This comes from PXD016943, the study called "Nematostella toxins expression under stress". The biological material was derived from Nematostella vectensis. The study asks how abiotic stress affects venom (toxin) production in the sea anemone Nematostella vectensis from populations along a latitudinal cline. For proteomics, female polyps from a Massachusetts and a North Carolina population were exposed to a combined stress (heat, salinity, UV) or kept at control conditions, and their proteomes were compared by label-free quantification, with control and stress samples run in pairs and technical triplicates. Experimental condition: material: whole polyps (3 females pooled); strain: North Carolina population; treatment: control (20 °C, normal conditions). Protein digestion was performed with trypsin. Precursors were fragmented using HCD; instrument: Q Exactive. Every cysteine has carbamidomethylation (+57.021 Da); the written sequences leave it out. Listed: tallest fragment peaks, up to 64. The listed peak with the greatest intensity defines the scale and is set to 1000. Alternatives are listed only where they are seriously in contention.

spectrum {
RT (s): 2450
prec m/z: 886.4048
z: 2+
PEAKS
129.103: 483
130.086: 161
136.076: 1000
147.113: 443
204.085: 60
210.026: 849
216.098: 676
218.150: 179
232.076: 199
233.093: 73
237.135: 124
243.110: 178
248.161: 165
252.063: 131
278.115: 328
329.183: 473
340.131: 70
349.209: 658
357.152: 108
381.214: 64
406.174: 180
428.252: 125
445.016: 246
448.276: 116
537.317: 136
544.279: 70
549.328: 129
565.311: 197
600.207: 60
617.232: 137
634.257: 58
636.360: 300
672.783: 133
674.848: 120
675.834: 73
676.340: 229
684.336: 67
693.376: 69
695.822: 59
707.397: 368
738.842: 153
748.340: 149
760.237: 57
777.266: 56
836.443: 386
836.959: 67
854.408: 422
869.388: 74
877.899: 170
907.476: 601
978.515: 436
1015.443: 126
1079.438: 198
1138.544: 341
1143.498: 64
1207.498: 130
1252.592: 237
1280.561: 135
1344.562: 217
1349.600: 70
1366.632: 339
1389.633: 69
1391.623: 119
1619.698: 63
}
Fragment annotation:
136.076	imm. Y
349.209	y3
907.476	y9
129.103	y1-18
147.113	y1
978.515	y10
836.443	y8
707.397	y7
1138.544	y11
1366.632	y13
278.115	b2
636.360	y6
1252.592	y12
232.076	int(CA)
406.174	b3
243.110	int(NQ)
877.899	precursor-17(2+)
248.161	y2
130.086	y1-17
738.842	y14-18(2+)
617.232	b5-17
549.328	y5
448.276	y4
357.152	int(NQN)
1349.600	y13-17
634.257	b5
777.266	b6-17
Sequence: YNQNNCAAEASTVTTK
Confidence: confident
Modifications: only the fixed ones
Formula: C71H114N22O29S
Calculated monoisotopic mass: 1770.7843 Da
Backbone bonds with an ion: 14 of 15
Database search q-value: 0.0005
Neutral mass: 1770.795 Da
Order taken from the database: Y1-N2